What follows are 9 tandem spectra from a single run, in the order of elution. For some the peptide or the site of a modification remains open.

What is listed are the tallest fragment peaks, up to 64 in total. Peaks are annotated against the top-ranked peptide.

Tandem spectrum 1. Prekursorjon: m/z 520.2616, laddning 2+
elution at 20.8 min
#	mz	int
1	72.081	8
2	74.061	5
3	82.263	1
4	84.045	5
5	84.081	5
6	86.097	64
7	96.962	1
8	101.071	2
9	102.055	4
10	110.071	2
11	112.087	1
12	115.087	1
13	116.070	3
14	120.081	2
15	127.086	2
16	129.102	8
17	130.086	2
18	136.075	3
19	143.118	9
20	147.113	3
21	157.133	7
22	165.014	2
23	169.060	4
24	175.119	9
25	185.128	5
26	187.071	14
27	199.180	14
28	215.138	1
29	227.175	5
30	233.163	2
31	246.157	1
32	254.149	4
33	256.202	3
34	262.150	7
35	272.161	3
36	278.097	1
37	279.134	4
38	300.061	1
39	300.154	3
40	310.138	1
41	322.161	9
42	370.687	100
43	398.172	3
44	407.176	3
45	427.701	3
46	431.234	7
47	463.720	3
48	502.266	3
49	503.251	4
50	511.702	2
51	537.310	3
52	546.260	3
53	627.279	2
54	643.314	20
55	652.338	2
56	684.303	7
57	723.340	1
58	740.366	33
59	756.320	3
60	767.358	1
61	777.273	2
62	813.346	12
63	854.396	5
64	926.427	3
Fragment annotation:
| m/z | ion |
|---|---|
| 370.69 | y6²⁺ |
| 86.10 | L/I immonium |
| 740.37 | y6 |
| 643.31 | y5 |
| 187.07 | b2 |
| 322.16 | y5²⁺ |
| 175.12 | y1 |
| 431.23 | y3 |
| 84.05 | E-H2O immonium |
| 169.06 | b2-H2O |
| 102.06 | a1 |
| 546.26 | y4 |
| 300.15 | b3 |
| 272.16 | a3 |
| 101.07 | Q immonium |
| 310.14 | int. PPD |
| 723.34 | y6-NH3 |
| 112.09 | R-NH3 immonium |
Best match: EGIPPDQQR
Estimated confidence: 90%
Alternative assignments: none found
Chemical formula: C43H70N14O16
Theoretical neutral mass: 1038.5094 Da
Bonds covered: 6 of 8

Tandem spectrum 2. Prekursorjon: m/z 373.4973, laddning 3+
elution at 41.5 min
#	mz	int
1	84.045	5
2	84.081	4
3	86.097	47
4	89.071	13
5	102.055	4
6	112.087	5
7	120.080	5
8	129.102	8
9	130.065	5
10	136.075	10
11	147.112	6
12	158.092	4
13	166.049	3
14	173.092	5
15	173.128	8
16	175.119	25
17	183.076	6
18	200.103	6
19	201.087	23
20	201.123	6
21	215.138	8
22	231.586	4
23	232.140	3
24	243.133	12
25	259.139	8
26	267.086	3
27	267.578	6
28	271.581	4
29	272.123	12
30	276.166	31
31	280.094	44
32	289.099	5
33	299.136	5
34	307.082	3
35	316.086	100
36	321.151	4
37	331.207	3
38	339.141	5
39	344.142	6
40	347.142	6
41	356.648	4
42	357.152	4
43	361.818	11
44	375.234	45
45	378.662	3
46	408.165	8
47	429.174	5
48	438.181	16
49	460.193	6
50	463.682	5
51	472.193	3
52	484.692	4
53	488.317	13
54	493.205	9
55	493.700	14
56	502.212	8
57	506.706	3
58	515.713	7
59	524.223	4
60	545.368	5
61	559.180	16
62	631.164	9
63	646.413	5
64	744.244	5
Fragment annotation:
| m/z | ion |
|---|---|
| 86.10 | L/I immonium |
| 375.23 | y3 |
| 276.17 | y2 |
| 175.12 | y1 |
| 488.32 | y4 |
| 136.08 | Y immonium |
| 631.16 | b5 |
| 259.14 | y2-NH3 |
| 515.71 | y8-NH3²⁺ |
| 460.19 | y7²⁺ |
| 183.08 | b2-NH3 |
| 200.10 | b2 |
| 84.05 | Q-NH3 immonium |
| 112.09 | R-NH3 immonium |
| 744.24 | b6 |
| 158.09 | y1-NH3 |
| 524.22 | y8²⁺ |
| 321.15 | y5²⁺ |
| 378.66 | y6²⁺ |
Best match: AQYDDIVTR, carrying a calcium ion in place of two protons (+37.947 Da) at an undetermined site
Estimated confidence: 90%
Alternative assignments: none found

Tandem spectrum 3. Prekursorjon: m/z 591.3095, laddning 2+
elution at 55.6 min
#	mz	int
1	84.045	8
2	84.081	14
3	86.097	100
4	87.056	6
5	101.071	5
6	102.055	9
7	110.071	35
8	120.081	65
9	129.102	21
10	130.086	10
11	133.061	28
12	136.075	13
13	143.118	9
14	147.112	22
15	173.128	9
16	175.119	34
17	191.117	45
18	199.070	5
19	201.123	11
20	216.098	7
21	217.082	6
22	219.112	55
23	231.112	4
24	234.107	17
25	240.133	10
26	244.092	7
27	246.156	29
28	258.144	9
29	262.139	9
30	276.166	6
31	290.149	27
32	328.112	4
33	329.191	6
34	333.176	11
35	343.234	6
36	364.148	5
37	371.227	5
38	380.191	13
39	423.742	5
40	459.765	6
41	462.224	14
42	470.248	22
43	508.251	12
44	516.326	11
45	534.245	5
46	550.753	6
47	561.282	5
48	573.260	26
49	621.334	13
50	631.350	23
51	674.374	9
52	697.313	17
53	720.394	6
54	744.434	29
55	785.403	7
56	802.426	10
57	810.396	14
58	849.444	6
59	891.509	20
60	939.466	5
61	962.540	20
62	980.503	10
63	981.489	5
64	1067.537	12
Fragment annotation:
| m/z | ion |
|---|---|
| 86.10 | L/I immonium |
| 110.07 | H immonium |
| 470.25 | y8²⁺ |
| 147.11 | y1 |
| 129.10 | y1-H2O |
| 462.22 | y4 |
| 84.08 | K-NH3 immonium |
| 380.19 | b3 |
| 621.33 | b5 |
| 508.25 | b4 |
| 333.18 | y3 |
| 130.09 | y1-NH3 |
| 802.43 | y7 |
| 262.14 | y2 |
| 102.06 | a1 |
| 674.37 | y6 |
| 84.05 | E-H2O immonium |
| 785.40 | y7-NH3 |
| 720.39 | b6 |
| 849.44 | b7 |
| 561.28 | y5 |
| 101.07 | Q immonium |
Best match: [+42.0106]-SLHQLVEADK
Estimated confidence: 75%
Alternative assignments: none found

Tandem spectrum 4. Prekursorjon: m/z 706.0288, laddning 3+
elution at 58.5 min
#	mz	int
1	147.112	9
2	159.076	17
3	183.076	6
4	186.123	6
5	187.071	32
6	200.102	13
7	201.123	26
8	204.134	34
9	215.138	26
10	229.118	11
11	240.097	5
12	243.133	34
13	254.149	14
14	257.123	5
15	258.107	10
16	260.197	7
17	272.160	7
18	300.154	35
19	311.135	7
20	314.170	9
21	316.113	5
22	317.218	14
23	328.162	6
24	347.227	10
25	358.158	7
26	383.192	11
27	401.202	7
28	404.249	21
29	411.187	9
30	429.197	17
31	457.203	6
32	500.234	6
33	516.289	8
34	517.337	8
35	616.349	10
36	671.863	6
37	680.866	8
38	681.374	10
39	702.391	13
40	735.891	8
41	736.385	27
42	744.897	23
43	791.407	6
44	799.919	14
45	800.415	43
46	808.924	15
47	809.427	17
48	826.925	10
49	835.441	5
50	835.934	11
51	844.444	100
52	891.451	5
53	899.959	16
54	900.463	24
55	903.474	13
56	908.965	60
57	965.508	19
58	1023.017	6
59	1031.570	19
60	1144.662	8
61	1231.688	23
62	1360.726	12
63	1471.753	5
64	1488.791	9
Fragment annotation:
| m/z | ion |
|---|---|
| 844.44 | y14²⁺ |
| 908.97 | y15²⁺ |
| 800.42 | y13-NH3²⁺ |
| 300.15 | b3 |
| 243.13 | int. LE |
| 204.13 | y1 |
| 187.07 | b2 |
| 736.39 | y12-NH3²⁺ |
| 201.12 | int. SL |
| 215.14 | int. LE-CO |
| 900.46 | y15-H2O²⁺ M+1 |
| 1231.69 | y10 |
| 744.90 | y12²⁺ |
| 404.25 | y3 |
| 965.51 | y16²⁺ |
| 1031.57 | y8 |
| 159.08 | a2 |
| 809.43 | y13²⁺ M+1 |
| 429.20 | b4 |
| 899.96 | y15-H2O²⁺ |
| 808.92 | y13²⁺ |
| 317.22 | y2 |
| 799.92 | y13-H2O²⁺ |
| 903.47 | y7 |
| 200.10 | int. AQ |
| 1360.73 | y11 |
| 229.12 | int. DL |
| 835.93 | y14-NH3²⁺ |
| 616.35 | y10²⁺ |
| 681.37 | y11²⁺ M+1 |
| 258.11 | int. QE |
| 314.17 | int. LEA |
| 1488.79 | y12 |
| 411.19 | b4-H2O |
| 680.87 | y11²⁺ |
| 1144.66 | y9 |
| 735.89 | y12-H2O²⁺ |
| 516.29 | y8²⁺ |
| 517.34 | y4 |
| 358.16 | int. DLE |
| 401.20 | a4 |
| 272.16 | a3 |
| 186.12 | y1-H2O |
| 671.86 | y11-H2O²⁺ |
| 457.20 | int. EAQQ |
| 1023.02 | y17²⁺ |
| 500.23 | b5 |
| 328.16 | int. AQQ |
| 240.10 | int. QE-H2O |
| 1471.75 | y12-NH3 |
| 257.12 | int. QQ |
| 835.44 | y14-H2O²⁺ |
Best match: ADLEAQQESLKEEQLSLK[+57.0215]
Estimated confidence: 70%
Alternative assignments: none found

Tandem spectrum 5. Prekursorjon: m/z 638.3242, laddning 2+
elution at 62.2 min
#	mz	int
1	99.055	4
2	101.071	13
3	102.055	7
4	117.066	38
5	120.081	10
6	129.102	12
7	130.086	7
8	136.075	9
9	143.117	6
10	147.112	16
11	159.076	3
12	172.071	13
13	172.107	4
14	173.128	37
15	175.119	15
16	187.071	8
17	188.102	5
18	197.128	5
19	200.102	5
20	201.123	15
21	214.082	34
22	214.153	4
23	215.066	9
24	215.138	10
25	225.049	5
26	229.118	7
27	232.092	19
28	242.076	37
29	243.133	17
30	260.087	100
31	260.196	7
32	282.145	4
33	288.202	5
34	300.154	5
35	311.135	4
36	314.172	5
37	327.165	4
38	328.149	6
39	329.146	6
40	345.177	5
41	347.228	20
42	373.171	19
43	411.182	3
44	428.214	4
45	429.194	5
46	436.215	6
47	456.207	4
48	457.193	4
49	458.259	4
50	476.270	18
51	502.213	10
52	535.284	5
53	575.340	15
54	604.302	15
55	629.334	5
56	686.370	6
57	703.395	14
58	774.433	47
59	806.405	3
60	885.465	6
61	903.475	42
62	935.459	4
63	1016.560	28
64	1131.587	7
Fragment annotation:
| m/z | ion |
|---|---|
| 260.09 | b2 |
| 774.43 | y7 |
| 903.48 | y8 |
| 117.07 | a1 |
| 242.08 | b2-H2O |
| 173.13 | int. SL-CO |
| 1016.56 | y9 |
| 347.23 | y3 |
| 373.17 | b3 |
| 232.09 | a2 |
| 476.27 | y4 |
| 243.13 | int. LE |
| 147.11 | y1 |
| 575.34 | y5 |
| 201.12 | int. SL |
| 703.40 | y6 |
| 101.07 | Q immonium |
| 129.10 | y1-H2O |
| 215.14 | int. LE-CO |
| 502.21 | b4 |
| 130.09 | y1-NH3 |
| 102.06 | E immonium |
| 1131.59 | y10 |
| 229.12 | int. DL |
| 260.20 | y2 |
| 885.47 | y8-H2O |
| 686.37 | y6-NH3 |
| 329.15 | int. EAQ |
| 345.18 | a3 |
| 200.10 | int. AQ |
| 314.17 | int. LEA |
| 429.19 | int. DLEA |
| 458.26 | y4-H2O |
| 428.21 | int. EAQV |
| 311.14 | int. EAQ-H2O |
| 172.11 | int. AQ-CO |
Best match: [+57.0215]-SDLEAQVESLK
Estimated confidence: 70%
Alternative assignments: none found

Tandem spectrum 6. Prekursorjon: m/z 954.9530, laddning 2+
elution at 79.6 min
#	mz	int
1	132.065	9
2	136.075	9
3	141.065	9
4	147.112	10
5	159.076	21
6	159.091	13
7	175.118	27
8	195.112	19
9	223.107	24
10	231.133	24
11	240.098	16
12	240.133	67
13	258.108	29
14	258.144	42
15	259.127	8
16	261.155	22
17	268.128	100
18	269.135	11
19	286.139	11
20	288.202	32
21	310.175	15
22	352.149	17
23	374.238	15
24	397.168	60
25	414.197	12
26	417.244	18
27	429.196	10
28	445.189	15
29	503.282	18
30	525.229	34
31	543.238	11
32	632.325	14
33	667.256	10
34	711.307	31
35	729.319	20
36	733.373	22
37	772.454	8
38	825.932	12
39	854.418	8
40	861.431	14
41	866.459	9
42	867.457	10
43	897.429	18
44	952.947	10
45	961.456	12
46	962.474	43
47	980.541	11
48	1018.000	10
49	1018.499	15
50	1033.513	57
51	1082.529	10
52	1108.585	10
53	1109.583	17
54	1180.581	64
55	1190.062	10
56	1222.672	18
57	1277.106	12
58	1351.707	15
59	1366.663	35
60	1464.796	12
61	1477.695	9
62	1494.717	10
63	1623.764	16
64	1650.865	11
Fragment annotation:
| m/z | ion |
|---|---|
| 268.13 | b2-H2O |
| 1180.58 | y10 |
| 397.17 | b3-H2O |
| 1033.51 | y9 |
| 962.47 | y8 |
| 258.14 | a2 |
| 1366.66 | y11 |
| 525.23 | b4-H2O |
| 711.31 | b5-H2O |
| 258.11 | int. EQ |
| 261.16 | y2 |
| 733.37 | y6 |
| 159.08 | a1 |
| 729.32 | b5 |
| 503.28 | y4 |
| 1623.76 | y13 |
| 240.10 | int. EQ-H2O |
| 374.24 | y3 |
| 861.43 | y7 |
| 632.33 | y5 |
| 159.09 | W immonium |
| 286.14 | b2 |
| 543.24 | b4 |
| 1494.72 | y12 |
| 147.11 | y1 |
| 1477.70 | y12-NH3 |
Best match: E[+57.0215]VEQWFATQTEELNK
Estimated confidence: 60%
Alternative assignments: none found

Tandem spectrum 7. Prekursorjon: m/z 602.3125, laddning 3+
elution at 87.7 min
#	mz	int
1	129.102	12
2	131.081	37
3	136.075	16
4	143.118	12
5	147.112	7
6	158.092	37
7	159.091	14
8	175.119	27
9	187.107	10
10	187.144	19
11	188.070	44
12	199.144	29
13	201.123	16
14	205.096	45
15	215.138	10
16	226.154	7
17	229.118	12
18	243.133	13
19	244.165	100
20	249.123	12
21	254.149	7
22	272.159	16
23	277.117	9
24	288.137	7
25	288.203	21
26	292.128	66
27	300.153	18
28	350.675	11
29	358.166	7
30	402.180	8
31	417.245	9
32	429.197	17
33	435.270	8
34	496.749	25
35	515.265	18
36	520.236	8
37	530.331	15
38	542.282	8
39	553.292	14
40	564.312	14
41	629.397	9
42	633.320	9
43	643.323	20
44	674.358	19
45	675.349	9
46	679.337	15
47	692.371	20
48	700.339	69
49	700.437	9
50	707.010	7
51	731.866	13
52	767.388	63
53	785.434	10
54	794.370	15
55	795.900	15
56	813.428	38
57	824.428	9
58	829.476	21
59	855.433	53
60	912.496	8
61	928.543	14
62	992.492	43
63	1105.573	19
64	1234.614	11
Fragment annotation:
| m/z | ion |
|---|---|
| 244.17 | a2 |
| 292.13 | int. YQ |
| 767.39 | y12²⁺ |
| 855.43 | y6 |
| 992.49 | y7 |
| 813.43 | b7 |
| 131.08 | a1 |
| 158.09 | y1-NH3 |
| 175.12 | y1 |
| 496.75 | y7²⁺ |
| 288.20 | y2 |
| 692.37 | y5 |
| 674.36 | y10²⁺ |
| 1105.57 | y8 |
| 300.15 | int. IAD |
| 429.20 | int. ADLE |
| 272.16 | b2 |
| 136.08 | Y immonium |
| 201.12 | int. DL-CO |
| 564.31 | y4 |
| 553.29 | y8²⁺ |
| 243.13 | int. LE |
| 731.87 | y11²⁺ |
| 229.12 | int. DL |
| 249.12 | int. EF-CO |
| 1234.61 | y9 |
| 785.43 | a7 |
| 215.14 | int. LE-CO |
| 675.35 | y5-NH3 |
| 277.12 | int. EF |
| 435.27 | y3 |
| 254.15 | b2-H2O |
Best match: [+57.0215]-TIADLELHYQEFIR
Estimated confidence: 55%
Alternative assignments: none found

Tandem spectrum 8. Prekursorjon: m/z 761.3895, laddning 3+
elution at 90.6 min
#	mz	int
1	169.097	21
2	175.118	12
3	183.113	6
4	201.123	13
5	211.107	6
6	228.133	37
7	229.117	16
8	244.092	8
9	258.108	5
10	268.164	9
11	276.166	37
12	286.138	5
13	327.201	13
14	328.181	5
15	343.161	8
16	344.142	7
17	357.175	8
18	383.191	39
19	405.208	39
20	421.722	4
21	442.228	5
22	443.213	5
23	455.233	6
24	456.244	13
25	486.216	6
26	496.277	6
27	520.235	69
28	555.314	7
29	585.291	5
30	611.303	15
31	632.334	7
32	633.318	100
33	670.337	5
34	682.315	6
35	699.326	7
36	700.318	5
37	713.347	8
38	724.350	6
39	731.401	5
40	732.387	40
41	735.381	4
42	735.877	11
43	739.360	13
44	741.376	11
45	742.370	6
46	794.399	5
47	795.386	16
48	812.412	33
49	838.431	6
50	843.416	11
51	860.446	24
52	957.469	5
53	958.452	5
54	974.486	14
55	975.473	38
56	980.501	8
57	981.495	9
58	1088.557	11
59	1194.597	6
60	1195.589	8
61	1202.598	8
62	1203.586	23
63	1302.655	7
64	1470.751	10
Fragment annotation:
| m/z | ion |
|---|---|
| 633.32 | y5 |
| 520.24 | y4 |
| 732.39 | y6 |
| 405.21 | y3 |
| 383.19 | int. PAVD |
| 975.47 | y8 |
| 276.17 | y2 |
| 228.13 | b2 |
| 812.41 | b8 |
| 860.45 | y7 |
| 1203.59 | y10 |
| 169.10 | int. AP |
| 795.39 | b8-NH3 |
| 229.12 | int. VE |
| 611.30 | int. PAVDLN[+0.9840] |
| 456.24 | b4 |
| 201.12 | int. VE-CO |
| 327.20 | b3 |
| 175.12 | y1 |
| 741.38 | b7 |
| 1088.56 | y9 |
| 843.42 | y7-NH3 |
| 735.88 | y13²⁺ |
| 1470.75 | y13 |
| 268.16 | int. PAV |
| 244.09 | int. N[+0.9840]Q |
| 343.16 | int. NVE |
| 980.50 | b10 |
| 357.18 | int. LN[+0.9840]Q |
| 344.14 | int. EVD |
| 555.31 | b5 |
| 1302.66 | y11 |
| 1194.60 | b12 |
| 724.35 | b7-NH3 |
| 211.11 | b2-NH3 |
| 496.28 | int. PAVDL |
| 794.40 | b8-H2O |
| 958.45 | y8-NH3 |
| 443.21 | int. VEVD |
| 258.11 | int. DAA |
| 442.23 | int. NVEV |
| 286.14 | int. VDA |
| 957.47 | y8-H2O |
| 670.34 | b6 |
| 421.72 | y7-H2O²⁺ |
Best match: LNVEVDAAPAVDLN[+0.9840]QVLN[+0.9840]ETR
Estimated confidence: 98%
Alternative assignments: none found
Chemical formula: C97H160N26O37
Theoretical neutral mass: 2281.1438 Da
Bonds covered: 18 of 20
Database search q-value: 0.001
Source protein: Keratin, type I cuticular Ha3-II (KRT33B, Q14525)
Residues: 209-229

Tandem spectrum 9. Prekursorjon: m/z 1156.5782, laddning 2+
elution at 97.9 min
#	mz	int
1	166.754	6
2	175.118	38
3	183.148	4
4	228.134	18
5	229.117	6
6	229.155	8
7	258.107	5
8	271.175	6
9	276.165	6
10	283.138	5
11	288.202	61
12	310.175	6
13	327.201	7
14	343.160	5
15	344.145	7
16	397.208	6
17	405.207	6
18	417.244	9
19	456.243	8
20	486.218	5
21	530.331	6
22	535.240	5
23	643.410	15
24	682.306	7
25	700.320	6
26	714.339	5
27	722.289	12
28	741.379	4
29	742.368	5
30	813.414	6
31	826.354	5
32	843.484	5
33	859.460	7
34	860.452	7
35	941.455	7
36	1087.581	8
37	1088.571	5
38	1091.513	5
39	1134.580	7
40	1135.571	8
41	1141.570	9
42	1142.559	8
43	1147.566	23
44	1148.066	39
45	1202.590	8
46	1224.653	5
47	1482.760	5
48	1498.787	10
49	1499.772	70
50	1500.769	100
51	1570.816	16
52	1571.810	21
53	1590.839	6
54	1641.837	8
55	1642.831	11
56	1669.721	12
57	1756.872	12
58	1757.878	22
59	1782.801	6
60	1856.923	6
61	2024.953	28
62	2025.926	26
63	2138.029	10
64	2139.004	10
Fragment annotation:
| m/z | ion |
|---|---|
| 1500.77 | y13 M+1 |
| 1499.77 | y13 |
| 1148.07 | p-NH3²⁺ M+1 |
| 175.12 | y1 |
| 1147.57 | p-NH3²⁺ |
| 1757.88 | y16 M+1 |
| 1571.81 | y14 M+1 |
| 228.13 | b2 |
| 1570.82 | y14 |
| 1756.87 | y16 |
| 1642.83 | y15 M+1 |
| 1202.59 | y10 |
| 1087.58 | y9 |
| 1641.84 | y15 |
| 456.24 | b4 |
| 859.46 | y7 |
| 344.15 | int. EVD |
| 327.20 | b3 |
| 276.17 | y2 |
| 405.21 | y3 |
| 310.18 | b3-NH3 |
| 1482.76 | y13-NH3 |
| 258.11 | int. DAA |
| 343.16 | int. NVE |
| 741.38 | b7 |
Best match: LNVEVDAAPTVDLN[+0.9840]QVLNETR via the M+1 peak
Estimated confidence: 30%
Alternative assignments: LNVEVDAAPTVDLN[+0.9840]QVLN[+0.9840]ETR, probability 15%; LNVEVDAAPTVDLN[+0.9840]Q[+0.9840]VLNETR, probability 5%; LNVEVDAAPTVDLNQ[+0.9840]VLNETR via the M+1 peak, probability 5%

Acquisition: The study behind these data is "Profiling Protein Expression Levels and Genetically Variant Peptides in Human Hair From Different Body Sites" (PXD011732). The sample material stems from Homo sapiens. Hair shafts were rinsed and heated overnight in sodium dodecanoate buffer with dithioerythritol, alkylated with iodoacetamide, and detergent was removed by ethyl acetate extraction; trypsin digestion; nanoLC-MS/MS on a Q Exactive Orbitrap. The digest was prepared with trypsin. Spectra from Q Exactive, fragmentation method HCD.